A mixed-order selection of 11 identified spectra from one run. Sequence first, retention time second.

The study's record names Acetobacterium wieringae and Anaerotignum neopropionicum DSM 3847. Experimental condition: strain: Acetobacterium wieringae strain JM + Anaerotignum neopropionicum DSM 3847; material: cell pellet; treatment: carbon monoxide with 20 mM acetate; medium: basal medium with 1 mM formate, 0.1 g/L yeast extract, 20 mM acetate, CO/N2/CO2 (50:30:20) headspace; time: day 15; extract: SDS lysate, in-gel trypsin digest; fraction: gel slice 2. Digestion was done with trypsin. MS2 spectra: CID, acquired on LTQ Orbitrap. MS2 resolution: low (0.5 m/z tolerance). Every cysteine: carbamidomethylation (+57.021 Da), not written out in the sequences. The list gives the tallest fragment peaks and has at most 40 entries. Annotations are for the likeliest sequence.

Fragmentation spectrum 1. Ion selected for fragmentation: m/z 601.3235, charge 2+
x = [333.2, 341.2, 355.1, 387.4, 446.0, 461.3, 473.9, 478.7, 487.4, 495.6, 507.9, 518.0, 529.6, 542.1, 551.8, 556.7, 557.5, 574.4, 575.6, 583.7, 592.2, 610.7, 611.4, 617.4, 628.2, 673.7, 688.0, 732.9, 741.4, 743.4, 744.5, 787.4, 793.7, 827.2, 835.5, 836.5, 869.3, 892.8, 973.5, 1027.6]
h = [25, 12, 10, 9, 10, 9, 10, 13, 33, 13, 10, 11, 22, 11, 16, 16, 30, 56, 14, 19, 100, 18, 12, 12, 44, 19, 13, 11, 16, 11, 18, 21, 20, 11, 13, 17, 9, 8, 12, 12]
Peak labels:
mz,ion
333.2,y3
461.3,y4
574.4,y5
673.7,y6
787.4,y7
973.5,y8
487.4,y8++
628.2,b5
741.4,b6
1027.6,b9
387.4,a3
592.2,precursor-H2O++
Possible sequences:
* DLWNVIQSAR: very high
tR = 44.3 min

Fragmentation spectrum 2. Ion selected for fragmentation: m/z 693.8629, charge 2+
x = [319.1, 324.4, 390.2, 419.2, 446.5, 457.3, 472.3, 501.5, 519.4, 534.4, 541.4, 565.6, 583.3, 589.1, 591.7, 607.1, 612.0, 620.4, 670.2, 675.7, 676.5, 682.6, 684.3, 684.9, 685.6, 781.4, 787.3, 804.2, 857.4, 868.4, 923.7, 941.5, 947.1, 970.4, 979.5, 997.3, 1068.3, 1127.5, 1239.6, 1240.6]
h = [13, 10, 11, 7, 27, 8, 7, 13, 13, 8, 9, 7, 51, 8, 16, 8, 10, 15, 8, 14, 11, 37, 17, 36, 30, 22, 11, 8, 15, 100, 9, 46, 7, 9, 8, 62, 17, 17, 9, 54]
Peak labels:
mz,ion
583.3,y4
682.6,y5
781.4,y6
868.4,y7
997.3,y8
1068.3,y9
591.7,y10++
1239.6,y11
620.4,y11++
319.1,b3
390.2,b4
519.4,b5
804.2,b8
941.5,b9
1127.5,b10
1240.6,b11
979.5,y8-H2O
589.1,b6-NH3
787.3,b8-NH3
684.9,precursor-H2O++
Possible sequences:
* FGNAESVVHWLK: very high
tR = 35.3 min

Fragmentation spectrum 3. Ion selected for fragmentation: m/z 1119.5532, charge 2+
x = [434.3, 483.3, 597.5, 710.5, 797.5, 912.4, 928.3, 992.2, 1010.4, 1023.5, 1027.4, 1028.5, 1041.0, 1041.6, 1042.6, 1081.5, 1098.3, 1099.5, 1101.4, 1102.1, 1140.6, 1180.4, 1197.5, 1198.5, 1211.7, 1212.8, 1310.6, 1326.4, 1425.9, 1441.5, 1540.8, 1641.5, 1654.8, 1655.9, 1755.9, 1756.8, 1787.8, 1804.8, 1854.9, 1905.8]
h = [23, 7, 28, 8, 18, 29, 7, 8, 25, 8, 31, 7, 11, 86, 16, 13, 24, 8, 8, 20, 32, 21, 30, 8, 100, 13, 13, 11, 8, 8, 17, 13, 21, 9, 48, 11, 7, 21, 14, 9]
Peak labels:
mz,ion
434.3,y4
597.5,y5
710.5,y6
797.5,y7
912.4,y8
1041.6,y9
1140.6,y10
1211.7,y11
1310.6,y12
1425.9,y13
1540.8,y14
1654.8,y15
1755.9,y16
1854.9,y17
483.3,b5
1027.4,b10
1098.3,b11
1197.5,b12
1441.5,b14
1804.8,b17
1905.8,b18
1023.5,y9-H2O
1010.4,b10-NH3
1081.5,b11-NH3
1180.4,b12-NH3
1787.8,b17-NH3
1028.5,b10 iso1
1042.6,y9 iso1
1099.5,b11 iso1
1198.5,b12 iso1
1212.8,y11 iso1
1655.9,y15 iso1
1756.8,y16 iso1
Possible sequences:
* VANVVTNDDVAVEDSLYTTGR: very high
tR = 32.7 min

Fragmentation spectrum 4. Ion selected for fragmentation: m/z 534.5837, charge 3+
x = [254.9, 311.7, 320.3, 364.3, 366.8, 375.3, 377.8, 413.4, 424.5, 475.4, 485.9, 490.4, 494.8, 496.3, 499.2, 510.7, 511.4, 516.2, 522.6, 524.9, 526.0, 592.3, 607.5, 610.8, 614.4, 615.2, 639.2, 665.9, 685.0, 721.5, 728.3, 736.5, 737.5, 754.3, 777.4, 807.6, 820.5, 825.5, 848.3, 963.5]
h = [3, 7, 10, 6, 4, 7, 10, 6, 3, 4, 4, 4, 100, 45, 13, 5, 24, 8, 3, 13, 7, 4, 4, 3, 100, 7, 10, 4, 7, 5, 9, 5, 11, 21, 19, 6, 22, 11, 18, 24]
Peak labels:
mz,ion
364.3,y3
511.4,y4
320.3,y5++
754.3,y6
377.8,y6++
825.5,y7
413.4,y7++
494.8,y8++
665.9,y11++
496.3,y12+++
499.2,b4
614.4,b5
777.4,b6
848.3,b7
963.5,b8
728.3,b12++
736.5,y6-H2O
737.5,y6-NH3
607.5,y10-H2O++
639.2,y5 or b11-H2O++
615.2,b5 iso1
Possible sequences:
* DRVQDYADKFGCK: very high
tR = 22.5 min

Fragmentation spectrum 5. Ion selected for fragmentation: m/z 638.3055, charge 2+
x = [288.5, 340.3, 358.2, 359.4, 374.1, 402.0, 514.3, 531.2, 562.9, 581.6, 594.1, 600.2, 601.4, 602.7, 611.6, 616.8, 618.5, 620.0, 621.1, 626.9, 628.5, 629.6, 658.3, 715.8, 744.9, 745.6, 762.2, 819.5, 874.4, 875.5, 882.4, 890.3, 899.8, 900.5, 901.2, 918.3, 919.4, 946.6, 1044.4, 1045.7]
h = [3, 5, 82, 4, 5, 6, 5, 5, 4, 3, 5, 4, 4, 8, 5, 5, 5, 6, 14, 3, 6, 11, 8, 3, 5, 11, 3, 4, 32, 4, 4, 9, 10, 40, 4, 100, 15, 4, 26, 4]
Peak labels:
mz,ion
358.2,y3
514.3,y5
658.3,y7
745.6,y8
874.4,y9
1044.4,y11
602.7,y12++
402.0,b4
531.2,b5
762.2,b8
819.5,b9
918.3,b10
340.3,y3-H2O
600.2,b6-H2O
900.5,b10-H2O
374.1,a4
890.3,a10
629.6,precursor-H2O++
875.5,y9 iso1
919.4,b10 iso1
Possible sequences:
* ACGIESGSGVPNK: very high
tR = 14.7 min

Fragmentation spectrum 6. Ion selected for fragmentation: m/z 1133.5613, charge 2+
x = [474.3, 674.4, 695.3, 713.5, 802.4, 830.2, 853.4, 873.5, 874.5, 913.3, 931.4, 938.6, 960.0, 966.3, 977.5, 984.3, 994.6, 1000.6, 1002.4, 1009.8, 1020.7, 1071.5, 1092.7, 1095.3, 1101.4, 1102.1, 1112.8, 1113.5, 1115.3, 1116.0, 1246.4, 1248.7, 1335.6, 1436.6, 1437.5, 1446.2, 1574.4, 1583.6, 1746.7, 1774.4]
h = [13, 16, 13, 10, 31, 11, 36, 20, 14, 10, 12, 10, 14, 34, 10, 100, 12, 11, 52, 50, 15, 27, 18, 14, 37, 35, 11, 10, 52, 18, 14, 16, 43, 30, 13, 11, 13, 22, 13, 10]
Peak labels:
mz,ion
474.3,y4
674.4,y6
802.4,y8
873.5,y9
1020.7,y10
1248.7,y12
1335.6,y13
1436.6,y14
1583.6,y15
1746.7,y16
960.0,y18++
1009.8,y19++
830.2,b7
931.4,b8
1246.4,b11
913.3,b8-H2O
1113.5,b10-H2O
1574.4,b15-H2O
1000.6,y19-H2O++ or b9-H2O
874.5,y9 iso1
1437.5,y14 iso1
Possible sequences:
* TFVGDYM(+15.99)TSIDM(+15.99)AGASITLLK: very high
tR = 44.5 min

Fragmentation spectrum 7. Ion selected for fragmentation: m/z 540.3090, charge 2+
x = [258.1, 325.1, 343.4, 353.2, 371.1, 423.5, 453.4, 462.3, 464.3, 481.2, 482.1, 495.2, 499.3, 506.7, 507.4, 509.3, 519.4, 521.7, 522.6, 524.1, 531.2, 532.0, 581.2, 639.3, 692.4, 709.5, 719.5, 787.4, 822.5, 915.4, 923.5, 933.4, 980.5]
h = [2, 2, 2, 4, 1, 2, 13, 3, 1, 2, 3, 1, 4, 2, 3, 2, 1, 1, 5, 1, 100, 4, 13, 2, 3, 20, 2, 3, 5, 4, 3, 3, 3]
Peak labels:
mz,ion
581.2,y5
709.5,y6
822.5,y7
923.5,y8
462.3,y8++
980.5,y9
499.3,b5
933.4,b9
692.4,y6-NH3
453.4,y8-H2O++
353.2,b4-H2O
481.2,b5-H2O
639.3,b7-H2O
915.4,b9-H2O
531.2,precursor-H2O++
Possible sequences:
* VGTLQGTYIK: very high
tR = 22.8 min

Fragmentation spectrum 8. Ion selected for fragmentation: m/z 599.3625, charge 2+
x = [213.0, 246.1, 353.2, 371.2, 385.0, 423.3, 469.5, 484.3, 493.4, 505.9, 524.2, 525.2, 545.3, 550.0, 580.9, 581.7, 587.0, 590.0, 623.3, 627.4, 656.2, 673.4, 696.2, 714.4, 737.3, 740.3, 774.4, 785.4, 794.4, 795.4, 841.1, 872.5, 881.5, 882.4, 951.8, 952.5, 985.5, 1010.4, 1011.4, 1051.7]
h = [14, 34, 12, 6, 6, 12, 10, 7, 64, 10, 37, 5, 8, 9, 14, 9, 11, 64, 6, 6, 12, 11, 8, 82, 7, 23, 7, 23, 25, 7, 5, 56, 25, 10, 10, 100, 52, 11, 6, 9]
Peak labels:
mz,ion
246.1,y2
714.4,y7
785.4,y8
872.5,y9
985.5,y10
493.4,y10++
550.0,y11++
213.0,b2
484.3,b5
952.5,b10
1051.7,b11
590.0,precursor-H2O++
Possible sequences:
* VIISAPAKGDVK: very high
tR = 17.4 min

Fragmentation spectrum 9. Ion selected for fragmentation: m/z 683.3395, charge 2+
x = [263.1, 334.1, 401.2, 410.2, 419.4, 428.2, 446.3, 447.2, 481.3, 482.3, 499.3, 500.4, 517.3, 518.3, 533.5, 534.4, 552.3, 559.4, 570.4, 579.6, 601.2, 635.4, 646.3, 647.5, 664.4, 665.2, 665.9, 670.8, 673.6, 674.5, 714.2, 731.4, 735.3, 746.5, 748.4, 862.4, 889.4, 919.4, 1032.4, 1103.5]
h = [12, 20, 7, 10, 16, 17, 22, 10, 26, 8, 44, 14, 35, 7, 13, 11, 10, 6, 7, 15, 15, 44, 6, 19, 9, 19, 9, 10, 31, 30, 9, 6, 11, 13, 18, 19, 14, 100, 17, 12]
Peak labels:
mz,ion
635.4,y7
748.4,y8
862.4,y9
919.4,y10
1032.4,y11
1103.5,y12
552.3,y12++
263.1,b2
334.1,b3
401.2,y5-H2O
601.2,b6-NH3
419.4,y5 or a4
Possible sequences:
* FDALGNLTDGAGSK: very high
tR = 31.0 min

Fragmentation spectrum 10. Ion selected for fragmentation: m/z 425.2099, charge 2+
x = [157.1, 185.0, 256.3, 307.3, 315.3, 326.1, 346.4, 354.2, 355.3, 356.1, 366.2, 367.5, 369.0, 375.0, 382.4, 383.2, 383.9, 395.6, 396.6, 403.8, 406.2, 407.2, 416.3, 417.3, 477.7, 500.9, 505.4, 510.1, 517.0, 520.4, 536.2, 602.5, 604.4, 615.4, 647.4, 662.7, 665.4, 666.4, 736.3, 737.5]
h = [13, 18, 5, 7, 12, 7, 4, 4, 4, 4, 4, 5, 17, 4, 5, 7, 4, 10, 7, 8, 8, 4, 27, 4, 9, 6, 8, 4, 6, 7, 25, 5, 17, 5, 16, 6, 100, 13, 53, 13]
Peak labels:
mz,ion
536.2,y4
665.4,y5
736.3,y6
369.0,y6++
185.0,b2
647.4,y5-H2O
157.1,a2
416.3,precursor-H2O++
666.4,y5 iso1
737.5,y6 iso1
Possible sequences:
* LAECQTK: high
tR = 8.9 min

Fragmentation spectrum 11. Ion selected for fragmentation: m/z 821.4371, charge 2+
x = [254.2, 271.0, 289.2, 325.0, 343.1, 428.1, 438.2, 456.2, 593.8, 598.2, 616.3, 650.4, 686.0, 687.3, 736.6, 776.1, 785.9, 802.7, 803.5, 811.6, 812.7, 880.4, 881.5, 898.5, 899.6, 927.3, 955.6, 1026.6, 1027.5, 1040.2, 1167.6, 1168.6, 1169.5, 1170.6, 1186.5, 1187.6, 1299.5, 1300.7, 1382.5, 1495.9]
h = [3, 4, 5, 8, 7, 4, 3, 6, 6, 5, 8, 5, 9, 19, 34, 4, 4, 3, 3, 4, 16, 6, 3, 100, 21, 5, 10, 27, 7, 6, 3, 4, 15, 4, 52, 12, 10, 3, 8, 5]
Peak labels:
mz,ion
687.3,y6
898.5,y8
1026.6,y9
1186.5,y10
593.8,y10++
1299.5,y11
650.4,y11++
686.0,y12++
736.6,y13++
785.9,y14++
343.1,b4
456.2,b5
616.3,b6
955.6,b9
1382.5,b13
1495.9,b14
880.4,y8-H2O
1168.6,y10-H2O
1169.5,y10-NH3
254.2,b3-H2O
438.2,b5-H2O
598.2,b6-H2O
812.7,precursor-H2O++
899.6,y8 iso1
1027.5,y9 iso1
1170.6,y10-NH3 iso1
1187.6,y10 iso1
1300.7,y11 iso1
Possible sequences:
* AVTAICKPNPNSELK: very high
tR = 18.3 min